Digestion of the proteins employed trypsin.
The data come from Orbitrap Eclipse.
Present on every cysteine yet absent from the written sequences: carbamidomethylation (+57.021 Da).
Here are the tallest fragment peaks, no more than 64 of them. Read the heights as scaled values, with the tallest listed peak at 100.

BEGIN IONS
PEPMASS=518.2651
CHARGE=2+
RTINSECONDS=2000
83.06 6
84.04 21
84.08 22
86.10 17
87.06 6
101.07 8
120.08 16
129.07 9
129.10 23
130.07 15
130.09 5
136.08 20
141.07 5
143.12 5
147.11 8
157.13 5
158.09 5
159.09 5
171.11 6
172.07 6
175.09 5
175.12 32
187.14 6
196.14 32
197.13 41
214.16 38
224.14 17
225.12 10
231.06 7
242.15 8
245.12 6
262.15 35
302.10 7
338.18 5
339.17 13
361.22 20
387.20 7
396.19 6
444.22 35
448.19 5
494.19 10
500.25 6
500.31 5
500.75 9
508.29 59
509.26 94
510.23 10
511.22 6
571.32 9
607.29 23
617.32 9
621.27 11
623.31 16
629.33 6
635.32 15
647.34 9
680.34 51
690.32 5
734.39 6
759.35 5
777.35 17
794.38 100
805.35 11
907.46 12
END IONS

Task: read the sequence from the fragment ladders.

Precursor m/z 518.2651, charge 2+, neutral mass 1034.516 Da.

The y ladder begins at 19.018 (water plus a proton) and is read from the C-terminus:
y1 175.12: +156.10 = R
y2 262.15: +87.03 = S
y3 361.22: +99.07 = V
y4 508.29: +147.07 = F
y5 623.31: +115.02 = D
y6 680.34: +57.03 = G
y7 794.38: +114.04 = N
y8 907.46: +113.08 = L/I
MH+ minus the last y ion: 128.06 = Q

Match = QLNGDFVSR, mass (calc.) = 1034.515 Da. These steps cannot tell L from I.

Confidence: high, 99%
Assignments: imm(Q-NH3) at 84.04, imm(L/I) at 86.10, imm(N) at 87.06, a(1) at 101.07, imm(F) at 120.08, y(1)-NH3 at 158.09, internal-NG at 172.07, y(1) at 175.12, a(2) at 214.16, b(2)-H2O at 224.14, b(2)-NH3 at 225.12, b(2) at 242.15, y(2)-NH3 at 245.12, y(2) at 262.15, b(3)-H2O at 338.18, b(3)-NH3 at 339.17, y(3) at 361.22, b(4)-NH3 at 396.19, y(4) at 508.29, parent-H2O++ at 509.26, b(5)-H2O at 510.23, b(5)-NH3 at 511.22, y(5) at 623.31, y(6) at 680.34, y(7)-NH3 at 777.35, y(7) at 794.38, y(8) at 907.46